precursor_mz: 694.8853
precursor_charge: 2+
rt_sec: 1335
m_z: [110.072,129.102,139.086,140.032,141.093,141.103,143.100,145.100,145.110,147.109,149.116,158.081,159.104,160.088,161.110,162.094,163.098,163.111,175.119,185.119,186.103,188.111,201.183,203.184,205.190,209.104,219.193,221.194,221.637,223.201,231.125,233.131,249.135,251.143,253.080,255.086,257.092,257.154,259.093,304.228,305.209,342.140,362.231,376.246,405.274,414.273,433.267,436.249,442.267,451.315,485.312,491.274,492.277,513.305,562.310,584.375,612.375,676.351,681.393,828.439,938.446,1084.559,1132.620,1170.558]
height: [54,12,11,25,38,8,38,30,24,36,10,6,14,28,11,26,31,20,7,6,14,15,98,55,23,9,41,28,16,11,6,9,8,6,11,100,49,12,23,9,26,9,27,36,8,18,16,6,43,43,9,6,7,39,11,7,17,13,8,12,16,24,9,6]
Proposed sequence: [iTRAQ8plex]-GAENFDK[iTRAQ8plex] (90%)
Modifications: an iTRAQ 8-plex tag on the N-terminus and an iTRAQ 8-plex tag on K7; Mass error: +0.2 ppm; Cleavages seen: 5 of 6; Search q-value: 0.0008; Protein match: Protein kinase C alpha type (PRKCA, P17252); Position in protein: 622-628; Organism: Homo sapiens
Fragment ions:
ion	m/z
y1	451.315
b1	362.231
b2	433.267
b3	562.310
b4	676.351
b6	938.446
a2	405.274
intact tag	305.209

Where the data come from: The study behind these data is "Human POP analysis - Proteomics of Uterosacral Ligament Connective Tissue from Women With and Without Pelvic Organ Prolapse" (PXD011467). The sample is from Homo sapiens. Conditions of this sample: material: uterosacral ligament connective tissue. Proteins were subjected to digestion with trypsin. Instrument used: Q Exactive.